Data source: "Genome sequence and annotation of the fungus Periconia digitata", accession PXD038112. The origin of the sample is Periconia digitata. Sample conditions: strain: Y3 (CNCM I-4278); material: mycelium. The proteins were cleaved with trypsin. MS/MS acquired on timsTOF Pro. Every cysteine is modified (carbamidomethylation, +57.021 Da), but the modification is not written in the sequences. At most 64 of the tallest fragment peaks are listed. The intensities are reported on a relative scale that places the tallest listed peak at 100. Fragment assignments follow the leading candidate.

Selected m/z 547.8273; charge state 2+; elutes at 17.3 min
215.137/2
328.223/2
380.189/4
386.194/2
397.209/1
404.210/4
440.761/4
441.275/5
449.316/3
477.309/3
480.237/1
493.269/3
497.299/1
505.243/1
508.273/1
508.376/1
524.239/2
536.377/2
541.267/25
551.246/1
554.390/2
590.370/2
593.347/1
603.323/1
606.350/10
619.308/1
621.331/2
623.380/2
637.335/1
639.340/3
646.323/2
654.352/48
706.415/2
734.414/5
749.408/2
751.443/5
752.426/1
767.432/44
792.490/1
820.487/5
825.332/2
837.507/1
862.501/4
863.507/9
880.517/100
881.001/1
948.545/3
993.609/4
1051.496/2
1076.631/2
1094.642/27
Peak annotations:
215.137 → b2
328.223 → b3
380.189 → internal LHE
386.194 → y3-H2O
404.210 → y3
440.761 → y7++
493.269 → internal LLHE
497.299 → y8++
524.239 → y4-NH3
536.377 → b5-H2O
541.267 → y4
554.390 → b5
637.335 → y5-NH3
654.352 → y5
767.432 → y6
792.490 → a7
820.487 → b7
862.501 → y7-H2O
880.517 → y7
948.545 → b8
993.609 → y8
1094.642 → prec
Candidate: TILLLHEQK
Estimated probability: 99%
Modifications: none
Chemical formula: C50H87N13O14
Monoisotopic mass: 1093.6495 Da
Precursor mass error: -8.7 ppm
Backbone bonds with an ion: 8 of 8
Source protein: Dipeptidyl-peptidase V (PDIGIT_LOCUS1775, A0A9W4U4N3)
Protein's organism: Periconia digitata
Neutral mass: 1093.640 Da